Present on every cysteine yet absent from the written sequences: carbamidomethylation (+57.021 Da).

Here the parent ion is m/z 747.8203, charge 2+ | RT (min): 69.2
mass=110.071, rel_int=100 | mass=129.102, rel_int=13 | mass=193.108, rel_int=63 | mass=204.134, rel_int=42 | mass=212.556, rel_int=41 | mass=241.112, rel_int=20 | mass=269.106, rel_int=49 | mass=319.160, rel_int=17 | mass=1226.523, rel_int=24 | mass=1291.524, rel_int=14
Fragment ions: 204.134 -> y2 +GK; 319.160 -> y3 +D; 1226.523 -> y11; 269.106 -> b2 +HM; 129.102 -> y1-H2O; 241.112 -> a2; 110.071 -> imm H
What it could be: {"HMGTDWSFDVDGK": "90%"}
Calculated monoisotopic mass: 1493.6245 Da
Precursor error: +1.0 ppm
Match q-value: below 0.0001
Measured neutral mass: 1493.626 Da
Residues the ladder does not order: H1-M2, G3-V10, G12-K13

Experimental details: Sample species: Microbacterium sp. Shotgun proteomics of the bacterium Microbacterium sp. Viu2A exposed to 10 µM uranyl nitrate versus an unexposed control. Cells were sampled 30 min, 4 h and 24 h after exposure, and proteins were identified against a database derived from the strain's complete genome. Sample conditions: strain: Viu2A. The enzyme used for digestion was trypsin. Spectra were acquired on Q Exactive HF.